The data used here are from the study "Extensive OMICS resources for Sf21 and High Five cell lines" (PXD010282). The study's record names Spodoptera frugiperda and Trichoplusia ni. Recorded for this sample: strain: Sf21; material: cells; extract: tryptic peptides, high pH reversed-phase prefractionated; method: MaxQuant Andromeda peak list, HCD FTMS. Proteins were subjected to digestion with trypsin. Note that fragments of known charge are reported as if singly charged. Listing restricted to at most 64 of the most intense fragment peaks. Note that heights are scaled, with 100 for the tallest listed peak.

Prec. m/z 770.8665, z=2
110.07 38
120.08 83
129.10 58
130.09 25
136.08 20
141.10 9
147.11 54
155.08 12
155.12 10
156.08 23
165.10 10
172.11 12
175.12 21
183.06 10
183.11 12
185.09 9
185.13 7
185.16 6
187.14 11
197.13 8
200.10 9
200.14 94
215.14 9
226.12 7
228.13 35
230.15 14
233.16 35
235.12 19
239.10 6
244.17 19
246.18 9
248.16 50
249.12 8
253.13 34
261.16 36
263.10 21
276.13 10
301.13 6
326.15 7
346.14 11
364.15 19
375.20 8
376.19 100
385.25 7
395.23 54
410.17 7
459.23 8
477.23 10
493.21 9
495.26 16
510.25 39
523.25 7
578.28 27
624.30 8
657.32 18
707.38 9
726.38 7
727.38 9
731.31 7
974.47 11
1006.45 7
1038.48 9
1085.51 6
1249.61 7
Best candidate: NIFQAEFM(+15.99)HYPK, probability 0.90
PTMs: oxidation on M8; Calculated monoisotopic mass: 1539.7180 Da; Precursor mass error: +0.3 ppm; Cleavages seen: 5 of 11; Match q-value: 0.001; Measured neutral mass: 1539.718 Da; Residues whose order the peaks leave open: N1-I2, A5-Y10
Labelled peaks: y1 at 147.11, y2 at 244.17, y8 at 1038.48, b2 at 228.13, b3 at 375.20, y1-H2O at 129.10, y1-NH3 at 130.09, y8-CH4SO at 974.47, a2 at 200.14, imm H at 110.07, imm F at 120.08, imm Y at 136.08